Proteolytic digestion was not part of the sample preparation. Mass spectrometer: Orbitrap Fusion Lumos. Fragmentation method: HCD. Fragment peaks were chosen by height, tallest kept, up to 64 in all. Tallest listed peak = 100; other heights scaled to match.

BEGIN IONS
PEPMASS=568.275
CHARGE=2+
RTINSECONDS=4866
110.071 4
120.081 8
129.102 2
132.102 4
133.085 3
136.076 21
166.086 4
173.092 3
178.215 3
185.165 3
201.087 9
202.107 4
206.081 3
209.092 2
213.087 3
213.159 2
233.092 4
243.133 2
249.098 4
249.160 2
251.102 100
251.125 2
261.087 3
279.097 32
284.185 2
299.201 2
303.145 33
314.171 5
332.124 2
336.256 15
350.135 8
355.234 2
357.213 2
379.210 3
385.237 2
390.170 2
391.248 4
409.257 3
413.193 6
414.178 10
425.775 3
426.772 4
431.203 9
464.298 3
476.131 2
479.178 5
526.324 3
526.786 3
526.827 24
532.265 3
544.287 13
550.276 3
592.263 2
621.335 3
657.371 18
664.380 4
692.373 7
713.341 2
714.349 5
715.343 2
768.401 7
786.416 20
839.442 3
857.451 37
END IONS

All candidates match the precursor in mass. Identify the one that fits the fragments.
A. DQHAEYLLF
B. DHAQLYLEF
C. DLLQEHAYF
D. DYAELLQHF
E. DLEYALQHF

Answer: D (DYAELLQHF). Looking at matched b and y ions, we get 1 for A, 1 for B, 1 for C, 11 for D and 5 for E.

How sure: 99%
Marked peaks: 166.086 = y1 +F, 303.145 = y2 +H, 431.203 = y3 +Q, 544.287 = y4 +L, 657.371 = y5 +L, 786.416 = y6 +E, 857.451 = y7 +A, 279.097 = b2 +DY, 350.135 = b3 +A, 479.178 = b4 +E, 592.263 = b5 +L, 413.193 = y3-H2O, 414.178 = y3-NH3, 768.401 = y6-H2O, 839.442 = y7-H2O, 261.087 = b2-H2O, 332.124 = b3-H2O, 251.102 = a2, 173.092 = AE-CO internal, 201.087 = AE internal, 243.133 = EL internal, 314.171 = AEL internal, 355.234 = LLQ internal, 379.210 = LQH internal, 110.071 = imm H, 120.081 = imm F, 136.076 = imm Y